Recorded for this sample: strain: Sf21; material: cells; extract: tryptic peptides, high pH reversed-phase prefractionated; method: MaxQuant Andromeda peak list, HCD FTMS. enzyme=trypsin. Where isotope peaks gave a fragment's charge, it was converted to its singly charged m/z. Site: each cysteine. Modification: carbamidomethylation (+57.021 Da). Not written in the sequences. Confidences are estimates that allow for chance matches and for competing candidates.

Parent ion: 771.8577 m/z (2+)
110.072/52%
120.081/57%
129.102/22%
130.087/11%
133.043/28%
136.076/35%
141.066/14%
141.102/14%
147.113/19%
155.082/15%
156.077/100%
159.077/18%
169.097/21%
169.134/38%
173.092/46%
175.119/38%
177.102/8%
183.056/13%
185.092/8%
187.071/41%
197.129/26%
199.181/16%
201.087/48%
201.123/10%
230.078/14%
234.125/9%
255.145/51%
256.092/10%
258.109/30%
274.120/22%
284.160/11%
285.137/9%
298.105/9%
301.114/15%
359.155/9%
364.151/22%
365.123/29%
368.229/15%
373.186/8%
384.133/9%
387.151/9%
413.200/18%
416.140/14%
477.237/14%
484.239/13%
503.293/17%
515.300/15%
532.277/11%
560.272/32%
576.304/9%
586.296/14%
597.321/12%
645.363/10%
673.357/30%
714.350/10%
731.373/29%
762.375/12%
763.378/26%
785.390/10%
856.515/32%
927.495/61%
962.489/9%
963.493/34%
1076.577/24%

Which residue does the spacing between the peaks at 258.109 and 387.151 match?
Peak-to-peak difference 129.042; matches glutamate (E), residue mass 129.043.

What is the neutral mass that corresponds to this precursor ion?
That works out to 1541.701 Da: (m/z − 1.00728) × 2.

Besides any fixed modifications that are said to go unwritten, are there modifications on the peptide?
Nope.

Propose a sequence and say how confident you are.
{"AEGENDPVSEFIVH": "99%"}

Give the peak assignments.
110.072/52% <immonium H>
120.081/57% <immonium F>
129.102/22% <unknown>
130.087/11% <unknown>
133.043/28% <unknown>
136.076/35% <unknown>
141.066/14% <unknown>
141.102/14% <unknown>
147.113/19% <unknown>
155.082/15% <unknown>
156.077/100% <y1>
159.077/18% <unknown>
169.097/21% <unknown>
169.134/38% <unknown>
173.092/46% <a2>
175.119/38% <unknown>
177.102/8% <unknown>
183.056/13% <unknown>
185.092/8% <unknown>
187.071/41% <unknown>
197.129/26% <unknown>
199.181/16% <unknown>
201.087/48% <b2>
201.123/10% <unknown>
230.078/14% <unknown>
234.125/9% <unknown>
255.145/51% <y2>
256.092/10% <unknown>
258.109/30% <b3>
274.120/22% <unknown>
284.160/11% <int. PVS>
285.137/9% <unknown>
298.105/9% <unknown>
301.114/15% <int. GEN>
359.155/9% <a4>
364.151/22% <int. SEF>
365.123/29% <unknown>
368.229/15% <y3>
373.186/8% <unknown>
384.133/9% <unknown>
387.151/9% <b4>
413.200/18% <int. PVSE>
416.140/14% <int. GEND>
477.237/14% <int. SEFI>
484.239/13% <unknown>
503.293/17% <unknown>
515.300/15% <y4>
532.277/11% <unknown>
560.272/32% <int. PVSEF>
576.304/9% <unknown>
586.296/14% <unknown>
597.321/12% <unknown>
645.363/10% <unknown>
673.357/30% <int. PVSEFI>
714.350/10% <unknown>
731.373/29% <y6>
762.375/12% <unknown>
763.378/26% <unknown>
785.390/10% <unknown>
856.515/32% <unknown>
927.495/61% <y8>
962.489/9% <unknown>
963.493/34% <unknown>
1076.577/24% <unknown>

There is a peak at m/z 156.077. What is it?
m/z 156.077 is identified as y1, representing the last residue (H), charge 1+.

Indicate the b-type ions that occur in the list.
b2, b3 and b4.